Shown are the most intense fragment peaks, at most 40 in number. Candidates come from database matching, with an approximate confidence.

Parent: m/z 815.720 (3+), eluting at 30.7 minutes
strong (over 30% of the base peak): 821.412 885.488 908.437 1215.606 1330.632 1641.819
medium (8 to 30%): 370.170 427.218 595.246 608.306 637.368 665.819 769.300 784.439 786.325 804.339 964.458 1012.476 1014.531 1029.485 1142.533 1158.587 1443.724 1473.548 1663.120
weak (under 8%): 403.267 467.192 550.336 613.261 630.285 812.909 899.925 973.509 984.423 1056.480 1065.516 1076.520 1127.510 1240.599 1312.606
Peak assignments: 403.267 (y4), 550.336 (y5), 637.368 (y6), 784.439 (y7), 885.488 (y8), 1014.531 (y9), 1158.587 (y11), 1215.606 (y12), 608.306 (y12^2), 1330.632 (y13), 665.819 (y13^2), 1443.724 (y14), 1641.819 (y16), 821.412 (y16^2), 908.437 (y17^2), 1029.485 (y19^2), 630.285 (b7), 804.339 (b8), 899.925 (y17-NH3^2), 370.170 (b5-H2O), 613.261 (b7-NH3), 786.325 (b8-H2O), 984.423 (b10-H2O), 427.218 (internal PTID)
First choice: GTGTANQC[Propionamide]PTIDGGSETFSFKAGK
Est. probability: 90%
Modified residues: propionamide on C8; Elemental formula: C103H161N29O38S; Theoretical neutral mass: 2444.1278 Da; Share of listed intensity explained: 83%; Measured neutral mass: 2444.138 Da; Order not shown by the fragments: G1-A5, N6-Q7, P9-T10, G14-S15, K21-K24

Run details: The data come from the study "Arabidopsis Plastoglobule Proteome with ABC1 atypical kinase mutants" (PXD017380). The sample originates from Arabidopsis thaliana. Recorded for this sample: strain: Col-0; time: 2.5 weeks growth; medium: soil, 16 hour photoperiod. Digested with trypsin. For these measurements the instrument was Q Exactive.